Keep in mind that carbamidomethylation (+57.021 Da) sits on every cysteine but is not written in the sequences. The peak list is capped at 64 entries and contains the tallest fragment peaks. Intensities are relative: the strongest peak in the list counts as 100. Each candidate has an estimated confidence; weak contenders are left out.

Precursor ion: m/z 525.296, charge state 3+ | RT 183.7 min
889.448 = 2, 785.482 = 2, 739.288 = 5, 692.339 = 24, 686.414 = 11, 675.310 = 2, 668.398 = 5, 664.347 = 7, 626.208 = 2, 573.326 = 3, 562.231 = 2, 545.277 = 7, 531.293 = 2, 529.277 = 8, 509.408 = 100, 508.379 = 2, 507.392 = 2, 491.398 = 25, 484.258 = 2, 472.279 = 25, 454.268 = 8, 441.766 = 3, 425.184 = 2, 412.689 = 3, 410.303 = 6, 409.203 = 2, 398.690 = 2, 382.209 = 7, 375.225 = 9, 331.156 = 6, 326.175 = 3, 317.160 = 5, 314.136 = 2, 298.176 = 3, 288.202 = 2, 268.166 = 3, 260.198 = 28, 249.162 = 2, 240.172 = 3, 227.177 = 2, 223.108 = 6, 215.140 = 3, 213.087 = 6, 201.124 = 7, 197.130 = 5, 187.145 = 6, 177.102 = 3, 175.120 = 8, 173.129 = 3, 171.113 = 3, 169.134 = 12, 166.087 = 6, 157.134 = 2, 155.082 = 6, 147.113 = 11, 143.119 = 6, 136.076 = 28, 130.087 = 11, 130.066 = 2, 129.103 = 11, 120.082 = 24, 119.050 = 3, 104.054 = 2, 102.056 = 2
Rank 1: FPGINYPVLTPN[Deamidated]LK
Confidence: secure
Mods: deamidation on N12
Elemental formula: C76H116N16O20
Calculated mass: 1572.8552 Da
Bonds covered: 9 of 13
Source protein: Hydroxymethylglutaryl-CoA lyase, mitochondrial (HMGCL, P35914)
Residues: 98-111
Organism: Homo sapiens
Measured neutral mass: 1572.866 Da
Fragment assignments: y1 = 147.113 | y2 = 260.198 | y3 = 375.225 | y4 = 472.279 | y5 = 573.326 | y6 = 686.414 | y7 = 785.482 | y8^2 = 441.766 | b5 = 529.277 | b6 = 692.339 | y1-H2O = 129.103 | y1-NH3 = 130.087 | y4-H2O = 454.268 | y6-H2O = 668.398 | b6-NH3 = 675.310 | a6 = 664.347 | PGI internal = 268.166 | TPN[Deamidated] internal = 314.136 | PGIN internal = 382.209 | PGINY internal = 545.277 | imm(F) = 120.082 | imm(Y) = 136.076

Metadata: Species: Homo sapiens. Experimental condition: method: Q Exactive, LC-MS/MS. Peptides were produced with trypsin as the protease. The data were collected using HCD fragmentation.